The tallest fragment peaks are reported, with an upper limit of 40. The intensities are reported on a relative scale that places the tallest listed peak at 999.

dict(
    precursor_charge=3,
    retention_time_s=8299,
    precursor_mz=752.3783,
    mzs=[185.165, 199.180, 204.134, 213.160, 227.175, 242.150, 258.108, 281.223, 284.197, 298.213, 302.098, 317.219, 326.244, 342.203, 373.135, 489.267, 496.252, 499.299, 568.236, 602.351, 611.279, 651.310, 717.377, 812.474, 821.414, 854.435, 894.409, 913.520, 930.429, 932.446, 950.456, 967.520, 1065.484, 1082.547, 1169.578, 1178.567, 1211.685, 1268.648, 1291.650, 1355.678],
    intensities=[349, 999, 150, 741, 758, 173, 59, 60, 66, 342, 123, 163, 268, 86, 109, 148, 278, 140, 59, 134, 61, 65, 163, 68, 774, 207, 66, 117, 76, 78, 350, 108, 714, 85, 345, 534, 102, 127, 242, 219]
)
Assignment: IIAVAADDMSVSDIHDIGDLGK
Certainty: 99%
Molecular formula: C96H159N25O35S
Monoisotopic mass: 2254.1151 Da
Mass error: -0.9 ppm
Share of listed intensity explained: 47%
Backbone bonds with an ion: 14 of 21
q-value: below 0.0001
Measured neutral mass: 2254.113 Da
Annotated peaks: 199.180 (a2) | 204.134 (y2) | 227.175 (b2) | 242.150 (AVA internal) | 258.108 (AAD internal) | 284.197 (IAV internal) | 298.213 (b3) | 302.098 (ADD internal) | 317.219 (y3) | 373.135 (AADD internal) | 489.267 (y5) | 602.351 (y6) | 717.377 (y7) | 854.435 (y8) | 894.409 (y17²⁺) | 967.520 (y9) | 1082.547 (y10) | 1169.578 (y11) | 1268.648 (y12) | 1355.678 (y13)
Probable co-eluting peptide: LLETAM(ox)QELGQITGQKPQVR (3+, m/z 752.74): 499.299 (y4) | 812.474 (y7) | 913.520 (y8) | 1211.685 (y11)

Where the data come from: Source species: Chlorobaculum tepidum TLS. Recorded for this sample: material: whole cell lysate; time: 20 hours post incubation. enzyme=trypsin. Dissociation method: HCD.